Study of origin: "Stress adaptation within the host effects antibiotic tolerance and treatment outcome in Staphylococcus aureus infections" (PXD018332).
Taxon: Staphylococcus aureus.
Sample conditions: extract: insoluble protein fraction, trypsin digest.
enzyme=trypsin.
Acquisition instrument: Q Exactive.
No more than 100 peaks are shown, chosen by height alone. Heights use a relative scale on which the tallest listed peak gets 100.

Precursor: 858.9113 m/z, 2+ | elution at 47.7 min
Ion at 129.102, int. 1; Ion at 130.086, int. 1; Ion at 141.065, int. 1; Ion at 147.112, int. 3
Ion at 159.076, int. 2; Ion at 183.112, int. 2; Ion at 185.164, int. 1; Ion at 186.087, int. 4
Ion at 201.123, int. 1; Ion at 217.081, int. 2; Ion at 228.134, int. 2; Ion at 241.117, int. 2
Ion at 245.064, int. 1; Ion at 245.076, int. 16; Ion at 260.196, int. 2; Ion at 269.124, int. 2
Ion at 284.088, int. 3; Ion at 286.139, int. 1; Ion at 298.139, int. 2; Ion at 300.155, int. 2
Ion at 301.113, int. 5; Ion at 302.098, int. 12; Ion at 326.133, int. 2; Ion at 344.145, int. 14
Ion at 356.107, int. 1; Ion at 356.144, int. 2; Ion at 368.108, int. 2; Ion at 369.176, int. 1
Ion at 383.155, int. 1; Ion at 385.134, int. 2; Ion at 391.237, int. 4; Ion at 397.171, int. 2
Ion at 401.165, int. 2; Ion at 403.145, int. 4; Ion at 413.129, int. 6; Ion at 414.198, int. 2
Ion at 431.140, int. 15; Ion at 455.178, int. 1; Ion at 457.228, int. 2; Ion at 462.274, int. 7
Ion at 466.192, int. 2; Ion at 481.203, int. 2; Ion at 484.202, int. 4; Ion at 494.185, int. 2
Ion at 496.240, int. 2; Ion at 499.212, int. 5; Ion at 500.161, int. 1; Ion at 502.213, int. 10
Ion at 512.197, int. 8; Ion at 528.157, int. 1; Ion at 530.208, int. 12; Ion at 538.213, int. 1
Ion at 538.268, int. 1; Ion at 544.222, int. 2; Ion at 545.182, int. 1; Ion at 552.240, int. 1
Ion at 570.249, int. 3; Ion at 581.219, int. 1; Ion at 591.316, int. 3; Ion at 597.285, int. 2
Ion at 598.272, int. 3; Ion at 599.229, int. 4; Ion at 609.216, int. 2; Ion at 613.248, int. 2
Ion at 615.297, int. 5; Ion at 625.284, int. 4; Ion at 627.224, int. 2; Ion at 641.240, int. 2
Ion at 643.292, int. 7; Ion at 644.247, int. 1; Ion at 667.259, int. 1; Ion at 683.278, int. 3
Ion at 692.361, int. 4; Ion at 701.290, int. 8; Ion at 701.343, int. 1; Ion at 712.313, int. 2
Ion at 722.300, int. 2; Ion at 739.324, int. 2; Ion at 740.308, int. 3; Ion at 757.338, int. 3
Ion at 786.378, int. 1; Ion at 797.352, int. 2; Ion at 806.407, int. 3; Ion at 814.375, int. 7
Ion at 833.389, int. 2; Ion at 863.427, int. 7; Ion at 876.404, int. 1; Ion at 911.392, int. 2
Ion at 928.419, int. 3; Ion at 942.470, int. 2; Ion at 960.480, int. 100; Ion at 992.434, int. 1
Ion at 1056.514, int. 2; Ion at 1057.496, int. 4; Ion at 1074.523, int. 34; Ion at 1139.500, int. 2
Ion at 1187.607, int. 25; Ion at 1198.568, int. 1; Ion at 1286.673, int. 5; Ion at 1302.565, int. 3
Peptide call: GEDEVLNPGNTEAMIK
Assignment confidence: 99%
Alternatives: -
Molecular formula: C71H117N19O28S
Monoisotopic mass: 1715.8036 Da
Precursor neutral mass: 1715.808 Da
Order taken from the database: G1-D3
Assigned peaks: 960.48 [y9] | 1074.52 [y10] | 1187.61 [y11] | 245.08 [int ED] | 431.14 [b4] | 344.15 [int DEV] | 302.10 [b3] | 530.21 [b5] | 502.21 [a5] | 512.20 [b5-H2O] | 863.43 [y8] | 643.29 [b6] | 462.27 [y4] | 413.13 [b4-H2O] | 499.21 [int PGNTE] | 615.30 [a6] | 1286.67 [y12] | 391.24 [y3] | 403.15 [a4] | 625.28 [b6-H2O] | 1057.50 [y10-NH3] | 692.36 [y6] | 284.09 [b3-H2O] | 757.34 [b7] | 740.31 [b7-NH3] | 806.41 [y7] | 591.32 [y5] | 570.25 [int PGNTEA] | 147.11 [y1] | 260.20 [y2] | 942.47 [y9-H2O] | 159.08 [a2] | 269.12 [int NPG] | 457.23 [int DEVL] | 217.08 [int ED-CO] | 1056.51 [y10-H2O] | 326.13 [int DEV-H2O] | 228.13 [int LN] | 739.32 [b7-H2O] | 130.09 [y1-NH3] | 129.10 [y1-H2O]